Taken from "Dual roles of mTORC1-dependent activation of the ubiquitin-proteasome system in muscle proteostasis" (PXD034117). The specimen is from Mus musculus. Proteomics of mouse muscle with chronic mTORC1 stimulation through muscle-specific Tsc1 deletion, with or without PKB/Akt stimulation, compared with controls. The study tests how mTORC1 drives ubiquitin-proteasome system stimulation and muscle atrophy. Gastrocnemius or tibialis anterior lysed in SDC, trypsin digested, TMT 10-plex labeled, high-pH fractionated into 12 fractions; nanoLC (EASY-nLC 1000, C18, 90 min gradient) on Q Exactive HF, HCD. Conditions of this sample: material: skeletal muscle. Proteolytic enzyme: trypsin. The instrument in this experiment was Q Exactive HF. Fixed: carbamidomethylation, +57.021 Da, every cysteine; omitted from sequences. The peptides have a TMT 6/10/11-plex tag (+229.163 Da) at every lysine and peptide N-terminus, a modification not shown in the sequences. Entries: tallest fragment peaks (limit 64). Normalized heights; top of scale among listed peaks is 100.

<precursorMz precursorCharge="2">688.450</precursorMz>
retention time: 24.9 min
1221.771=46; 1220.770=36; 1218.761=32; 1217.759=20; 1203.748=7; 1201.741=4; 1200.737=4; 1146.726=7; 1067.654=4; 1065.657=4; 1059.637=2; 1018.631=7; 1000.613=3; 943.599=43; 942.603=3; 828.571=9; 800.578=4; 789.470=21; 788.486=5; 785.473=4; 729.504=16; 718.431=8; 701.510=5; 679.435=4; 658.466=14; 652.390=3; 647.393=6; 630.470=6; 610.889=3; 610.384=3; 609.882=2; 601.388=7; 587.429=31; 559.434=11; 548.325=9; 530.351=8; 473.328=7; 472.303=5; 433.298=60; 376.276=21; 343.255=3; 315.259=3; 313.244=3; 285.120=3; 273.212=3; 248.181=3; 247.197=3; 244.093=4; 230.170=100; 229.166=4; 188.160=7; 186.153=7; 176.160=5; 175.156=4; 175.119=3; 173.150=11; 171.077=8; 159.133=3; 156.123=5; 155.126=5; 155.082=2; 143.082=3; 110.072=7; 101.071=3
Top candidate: KAAVDGK - confident, 99%
Modified residues: only the fixed ones; Formula: C53[13C]12H113N12[15N]3O16; Cleavages seen: 6 of 6
Peak identities:
1221.771=46 <unknown>; 1220.770=36 <unknown>; 1218.761=32 <unknown>; 1217.759=20 <unknown>; 1203.748=7 <unknown>; 1201.741=4 <unknown>; 1200.737=4 <unknown>; 1146.726=7 <unknown>; 1067.654=4 <unknown>; 1065.657=4 <unknown>; 1059.637=2 <unknown>; 1018.631=7 <unknown>; 1000.613=3 <b6>; 943.599=43 <b5>; 942.603=3 <unknown>; 828.571=9 <b4>; 800.578=4 <a4>; 789.470=21 <y6>; 788.486=5 <unknown>; 785.473=4 <unknown>; 729.504=16 <b3>; 718.431=8 <y5>; 701.510=5 <a3>; 679.435=4 <unknown>; 658.466=14 <b2>; 652.390=3 <unknown>; 647.393=6 <y4>; 630.470=6 <a2>; 610.889=3 <unknown>; 610.384=3 <unknown>; 609.882=2 <unknown>; 601.388=7 <unknown>; 587.429=31 <b1>; 559.434=11 <a1>; 548.325=9 <y3>; 530.351=8 <unknown>; 473.328=7 <unknown>; 472.303=5 <b5++>; 433.298=60 <y2>; 376.276=21 <y1>; 343.255=3 <unknown>; 315.259=3 <unknown>; 313.244=3 <unknown>; 285.120=3 <unknown>; 273.212=3 <unknown>; 248.181=3 <unknown>; 247.197=3 <unknown>; 244.093=4 <unknown>; 230.170=100 <whole tag>; 229.166=4 <unknown>; 188.160=7 <unknown>; 186.153=7 <unknown>; 176.160=5 <unknown>; 175.156=4 <unknown>; 175.119=3 <unknown>; 173.150=11 <unknown>; 171.077=8 <unknown>; 159.133=3 <unknown>; 156.123=5 <unknown>; 155.126=5 <unknown>; 155.082=2 <unknown>; 143.082=3 <unknown>; 110.072=7 <unknown>; 101.071=3 <unknown>